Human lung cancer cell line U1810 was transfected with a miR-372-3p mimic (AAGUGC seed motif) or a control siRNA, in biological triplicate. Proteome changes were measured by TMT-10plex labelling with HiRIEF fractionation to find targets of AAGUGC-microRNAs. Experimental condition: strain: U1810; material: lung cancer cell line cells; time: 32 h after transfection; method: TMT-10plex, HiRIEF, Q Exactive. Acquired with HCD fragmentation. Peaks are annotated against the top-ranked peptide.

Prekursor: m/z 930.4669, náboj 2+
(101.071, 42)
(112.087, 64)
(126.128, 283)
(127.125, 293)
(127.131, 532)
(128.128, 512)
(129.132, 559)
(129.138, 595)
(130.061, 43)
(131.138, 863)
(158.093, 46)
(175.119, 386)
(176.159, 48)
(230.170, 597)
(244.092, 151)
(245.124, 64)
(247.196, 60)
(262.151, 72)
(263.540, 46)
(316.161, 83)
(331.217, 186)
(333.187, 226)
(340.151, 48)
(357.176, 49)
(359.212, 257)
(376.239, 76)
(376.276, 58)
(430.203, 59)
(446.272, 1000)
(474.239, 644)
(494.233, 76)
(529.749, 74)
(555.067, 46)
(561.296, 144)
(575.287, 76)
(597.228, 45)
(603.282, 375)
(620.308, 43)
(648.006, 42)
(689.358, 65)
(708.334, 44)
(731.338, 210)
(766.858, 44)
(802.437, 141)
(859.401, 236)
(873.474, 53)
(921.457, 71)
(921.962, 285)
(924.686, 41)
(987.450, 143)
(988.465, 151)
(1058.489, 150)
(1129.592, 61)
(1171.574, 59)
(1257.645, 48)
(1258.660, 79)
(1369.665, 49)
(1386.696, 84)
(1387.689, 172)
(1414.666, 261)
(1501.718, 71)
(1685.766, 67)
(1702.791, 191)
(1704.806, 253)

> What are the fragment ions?
101.071 Q immonium
112.087 R-NH3 immonium
158.093 y1-NH3
175.119 y1
245.124 y2-NH3
262.151 y2
316.161 y3-NH3
333.187 y3
357.176 internal-LQD
446.272 y4
529.749 b9²⁺
561.296 y5
689.358 y6
802.437 y7
873.474 y8
921.457 parent-H2O²⁺
921.962 parent-NH3²⁺
987.450 b8
1058.489 b9
1129.592 y10
1171.574 b10
1257.645 y11
1369.665 y12-NH3
1386.696 y12
1414.666 b12
1501.718 y13
1685.766 b15

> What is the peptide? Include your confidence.
TKEDEQQQALQDIASR (fairly high)

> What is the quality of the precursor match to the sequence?
Error in ppm: +9.2 (calculated m/z 930.4583).

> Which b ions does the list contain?
b8, b9, b10, b12 and b15.

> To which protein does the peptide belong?
DNA ligase 3 (LIG3, P49916), residues 388 to 403.

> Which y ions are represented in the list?
y1, y2, y3, y4, y5, y6, y7, y8, y10, y11, y12 and y13.